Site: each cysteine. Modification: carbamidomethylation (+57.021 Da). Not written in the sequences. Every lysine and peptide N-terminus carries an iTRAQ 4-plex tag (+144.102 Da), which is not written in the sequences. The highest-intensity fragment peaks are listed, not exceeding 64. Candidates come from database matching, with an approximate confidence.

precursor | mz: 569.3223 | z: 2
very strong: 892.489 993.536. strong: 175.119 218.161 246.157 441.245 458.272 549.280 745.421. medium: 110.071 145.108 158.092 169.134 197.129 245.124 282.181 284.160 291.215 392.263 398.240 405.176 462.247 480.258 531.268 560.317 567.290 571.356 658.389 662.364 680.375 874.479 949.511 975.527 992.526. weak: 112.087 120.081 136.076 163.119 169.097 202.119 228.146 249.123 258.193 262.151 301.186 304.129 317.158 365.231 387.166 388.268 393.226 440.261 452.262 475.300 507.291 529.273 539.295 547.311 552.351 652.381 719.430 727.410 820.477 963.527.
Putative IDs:
- TFSSIPVSR (99%)
Calculated monoisotopic mass: 1136.6312 Da; Error: -1.0 ppm; Source protein: Cytoplasmic dynein 1 heavy chain 1 (Dync1h1, Q9JHU4); Observed mass: 1136.630 Da; Residues whose order the peaks leave open: P6-V7
Peak annotations: 112.087: immonium R-NH3; 120.081: immonium F; 145.108: cleaved tag; 158.092: y1-NH3; 169.134: int PV-CO; 175.119: y1; 197.129: int PV; 218.161: a1; 245.124: y2-NH3; 246.157: b1; 262.151: y2; 284.160: int PVS; 365.231: a2; 393.226: b2; 440.261: y4-H2O; 441.245: y4-NH3; 452.262: a3; 458.272: y4; 462.247: b3-H2O; 480.258: b3; 539.295: a4; 549.280: b4-H2O; 560.317: parent-H2O++; 567.290: b4; 571.356: y5; 652.381: a5; 658.389: y6; 662.364: b5-H2O; 680.375: b5; 727.410: y7-H2O; 745.421: y7; 874.479: y8-H2O; 892.489: y8; 963.527: b8

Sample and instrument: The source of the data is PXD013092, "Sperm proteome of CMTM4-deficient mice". Organism: Mus musculus. Sample details: material: sperm; itraq mix: Cmtm4 knockout and wild type. The digestion used trypsin. For these measurements the instrument was Q Exactive.